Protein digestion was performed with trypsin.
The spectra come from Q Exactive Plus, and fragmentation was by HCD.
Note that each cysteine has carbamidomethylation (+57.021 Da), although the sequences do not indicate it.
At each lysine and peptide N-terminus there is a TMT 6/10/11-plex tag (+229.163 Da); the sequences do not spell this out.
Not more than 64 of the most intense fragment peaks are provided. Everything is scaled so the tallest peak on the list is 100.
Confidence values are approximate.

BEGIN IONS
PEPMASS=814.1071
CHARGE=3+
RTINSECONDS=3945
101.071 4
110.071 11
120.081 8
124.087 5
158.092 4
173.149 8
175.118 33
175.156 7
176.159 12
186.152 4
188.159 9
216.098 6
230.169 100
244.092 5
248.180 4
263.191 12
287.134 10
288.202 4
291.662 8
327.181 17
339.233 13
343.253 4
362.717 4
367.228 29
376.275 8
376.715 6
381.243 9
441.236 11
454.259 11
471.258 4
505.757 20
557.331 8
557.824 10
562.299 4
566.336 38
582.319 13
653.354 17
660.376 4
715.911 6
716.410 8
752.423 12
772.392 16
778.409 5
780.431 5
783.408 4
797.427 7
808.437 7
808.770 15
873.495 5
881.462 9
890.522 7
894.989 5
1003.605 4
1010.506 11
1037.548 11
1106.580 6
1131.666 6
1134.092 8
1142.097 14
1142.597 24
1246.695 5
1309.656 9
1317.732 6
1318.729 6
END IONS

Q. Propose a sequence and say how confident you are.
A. HSQAVEELADQLEQTKR
Certainty: very strong, 99%

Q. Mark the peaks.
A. {"101.071": "immonium Q", "110.071": "immonium H", "158.092": "y1-NH3", "175.118": "y1", "216.098": "internal-SQ", "230.169": "tag ion", "244.092": "internal-DQ", "287.134": "internal-SQA", "291.662": "b3^2+", "327.181": "b4^2+", "339.233": "a1", "367.228": "b1", "376.715": "b5^2+", "381.243": "y4^2+", "441.236": "b6^2+", "454.259": "b2", "505.757": "b7^2+", "557.331": "y7-H2O^2+", "557.824": "y7-NH3^2+", "562.299": "b8^2+", "566.336": "y7^2+", "582.319": "b3", "653.354": "b4", "715.911": "y10^2+", "716.410": "internal-EQTK", "752.423": "b5", "780.431": "y11^2+", "808.437": "precursor-NH3^3+", "808.770": "precursor-NH3^3+ 13C", "873.495": "y5-NH3", "881.462": "b6", "890.522": "y5", "1003.605": "y6", "1010.506": "b7", "1037.548": "y16^2+", "1131.666": "y7", "1246.695": "y8", "1309.656": "b10", "1317.732": "y9", "1318.729": "y9 13C"}